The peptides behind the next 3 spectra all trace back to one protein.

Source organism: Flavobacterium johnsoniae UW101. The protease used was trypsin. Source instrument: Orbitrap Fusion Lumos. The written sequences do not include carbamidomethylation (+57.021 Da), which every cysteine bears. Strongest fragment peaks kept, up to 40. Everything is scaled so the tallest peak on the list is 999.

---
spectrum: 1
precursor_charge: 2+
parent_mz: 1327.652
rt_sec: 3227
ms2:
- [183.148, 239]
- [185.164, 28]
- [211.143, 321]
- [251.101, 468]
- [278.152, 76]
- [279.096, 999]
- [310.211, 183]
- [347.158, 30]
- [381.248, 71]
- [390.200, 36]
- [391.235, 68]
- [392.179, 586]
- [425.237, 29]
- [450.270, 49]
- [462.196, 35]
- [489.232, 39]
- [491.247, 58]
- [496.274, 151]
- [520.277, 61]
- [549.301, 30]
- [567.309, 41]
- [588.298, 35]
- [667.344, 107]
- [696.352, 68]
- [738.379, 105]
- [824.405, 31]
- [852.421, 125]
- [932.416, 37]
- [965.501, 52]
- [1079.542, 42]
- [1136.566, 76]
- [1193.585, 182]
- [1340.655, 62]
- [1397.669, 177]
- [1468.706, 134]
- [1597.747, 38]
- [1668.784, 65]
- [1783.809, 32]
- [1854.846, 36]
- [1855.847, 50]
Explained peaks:
- 183.15: PI-CO internal
- 211.14: PI internal
- 251.10: a2
- 278.15: y2
- 279.10: b2
- 310.21: LVP internal
- 381.25: PIVA internal
- 390.20: FEL internal
- 391.24: y3
- 392.18: b3
- 462.20: NAFE internal
- 491.25: b4
- 496.27: PIVAD internal
- 520.28: y4
- 567.31: PIVADA internal
- 588.30: b5
- 667.34: y5
- 738.38: y6
- 852.42: y7
- 965.50: y8
- 1079.54: y9
- 1136.57: y10
- 1193.59: y11
- 1340.66: y12
- 1397.67: y13
- 1468.71: y14
- 1597.75: y15
- 1668.78: y16
- 1783.81: y17
- 1854.85: y18
- 1855.85: y18 M+1
Interpretation: DYLVPIVADAEAGFGGNLNAFELMK
Assignment confidence: 99%
Next best: n/a

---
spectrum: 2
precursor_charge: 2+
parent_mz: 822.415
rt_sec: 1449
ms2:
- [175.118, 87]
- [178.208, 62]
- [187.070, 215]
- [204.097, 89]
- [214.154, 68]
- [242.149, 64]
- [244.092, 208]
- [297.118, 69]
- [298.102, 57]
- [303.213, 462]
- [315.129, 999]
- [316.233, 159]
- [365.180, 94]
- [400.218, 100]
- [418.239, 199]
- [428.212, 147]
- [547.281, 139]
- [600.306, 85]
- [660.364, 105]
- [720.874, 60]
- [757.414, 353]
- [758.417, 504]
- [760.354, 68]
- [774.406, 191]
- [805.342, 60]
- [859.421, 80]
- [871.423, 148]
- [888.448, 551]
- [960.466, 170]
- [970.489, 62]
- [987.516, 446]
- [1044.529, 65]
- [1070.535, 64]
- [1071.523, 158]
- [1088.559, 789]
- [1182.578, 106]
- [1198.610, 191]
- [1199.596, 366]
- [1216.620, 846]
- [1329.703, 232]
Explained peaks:
- 187.07: b2
- 214.15: QI-CO internal
- 242.15: QI internal
- 244.09: DQ internal
- 297.12: b3-H2O
- 298.10: b3-NH3
- 303.21: y2
- 315.13: b3
- 400.22: a4
- 418.24: y3
- 428.21: b4
- 547.28: y4
- 600.31: y10-NH3(2+)
- 660.36: y5
- 720.87: y12-NH3(2+)
- 774.41: y6
- 871.42: y7-NH3
- 888.45: y7
- 970.49: y8-NH3
- 987.52: y8
- 1088.56: y9
- 1198.61: y10-H2O
- 1199.60: y10-NH3
- 1216.62: y10
- 1329.70: y11
Interpretation: ADQIQTVNNIEDRK
Assignment confidence: 99%
Next best: n/a

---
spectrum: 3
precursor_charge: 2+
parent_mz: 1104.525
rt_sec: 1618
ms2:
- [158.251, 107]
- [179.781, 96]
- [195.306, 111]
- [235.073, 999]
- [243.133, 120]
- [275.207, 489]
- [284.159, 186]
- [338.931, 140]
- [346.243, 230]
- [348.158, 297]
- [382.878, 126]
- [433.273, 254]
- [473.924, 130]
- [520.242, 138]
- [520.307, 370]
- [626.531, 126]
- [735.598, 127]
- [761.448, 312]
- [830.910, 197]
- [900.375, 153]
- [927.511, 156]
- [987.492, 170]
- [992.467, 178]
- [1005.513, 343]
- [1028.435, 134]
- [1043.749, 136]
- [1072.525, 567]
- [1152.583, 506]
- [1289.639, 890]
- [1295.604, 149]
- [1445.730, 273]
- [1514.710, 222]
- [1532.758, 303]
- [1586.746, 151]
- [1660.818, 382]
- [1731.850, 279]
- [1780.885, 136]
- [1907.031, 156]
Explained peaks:
- 235.07: b2
- 243.13: IE internal
- 275.21: y2
- 284.16: b3-CH4SO
- 346.24: y3
- 348.16: b3
- 433.27: y4
- 520.31: y5
- 761.45: y7
- 830.91: y16(2+)
- 987.49: y19(2+)
- 992.47: b11-CH4SO
- 1005.51: y9
- 1072.53: precursor-CH4SO(2+)
- 1152.58: y10
- 1289.64: y11
- 1445.73: y13
- 1532.76: y14
- 1660.82: y16
- 1731.85: y17
Interpretation: SM[Oxidation]IEAGASGVHFEDQLSSAKK
Assignment confidence: 99%
Next best: n/a

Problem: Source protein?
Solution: Isocitrate lyase (Fjoh_1739, A5FJ46).

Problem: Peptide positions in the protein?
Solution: ADQIQTVNNIEDRK (129-142), DYLVPIVADAEAGFGGNLNAFELMK (143-167), SMIEAGASGVHFEDQLSSAKK (168-188).

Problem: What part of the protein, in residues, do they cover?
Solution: Of 426 residues, they cover 60 (14%).